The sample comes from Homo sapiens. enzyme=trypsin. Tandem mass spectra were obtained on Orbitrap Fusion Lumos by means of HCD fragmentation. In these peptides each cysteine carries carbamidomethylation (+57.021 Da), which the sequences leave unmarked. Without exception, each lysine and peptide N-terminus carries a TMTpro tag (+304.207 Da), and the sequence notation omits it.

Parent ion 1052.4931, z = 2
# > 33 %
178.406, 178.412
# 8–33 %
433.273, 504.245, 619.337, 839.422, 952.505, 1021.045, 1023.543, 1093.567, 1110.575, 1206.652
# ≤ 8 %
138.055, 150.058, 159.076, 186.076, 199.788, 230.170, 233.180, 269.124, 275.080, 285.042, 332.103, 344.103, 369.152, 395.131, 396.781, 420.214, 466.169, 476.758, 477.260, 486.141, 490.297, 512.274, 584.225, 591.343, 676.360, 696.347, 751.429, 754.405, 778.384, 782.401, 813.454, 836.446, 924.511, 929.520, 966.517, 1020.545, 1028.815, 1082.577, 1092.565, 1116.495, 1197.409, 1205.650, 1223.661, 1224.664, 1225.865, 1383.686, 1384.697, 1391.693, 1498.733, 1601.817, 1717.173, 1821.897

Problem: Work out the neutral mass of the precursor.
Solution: Applying (m/z − 1.00728) × 2 yields 2102.972 Da.

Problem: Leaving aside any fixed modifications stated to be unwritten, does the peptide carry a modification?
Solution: Nope.

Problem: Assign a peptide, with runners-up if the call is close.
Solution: QGEYGLASICNGGGGASAM (prob. 99%)

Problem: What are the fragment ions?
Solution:
150.058	y1
433.273	b1
490.297	b2
619.337	b3
782.401	b4
839.422	b5
952.505	b6
1023.543	b7
1110.575	b8
1223.661	b9
1383.686	b10
1092.565	b8-H2O
1205.650	b9-H2O
591.343	a3
754.405	a4
924.511	a6
1082.577	a8
332.103	internal CNG
1093.567	b8-H2O 13C
1206.652	b9-H2O 13C
1224.664	b9 13C
1384.697	b10 13C

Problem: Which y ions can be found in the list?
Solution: y1.

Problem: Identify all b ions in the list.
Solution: b1, b2, b3, b4, b5, b6, b7, b8, b9 and b10.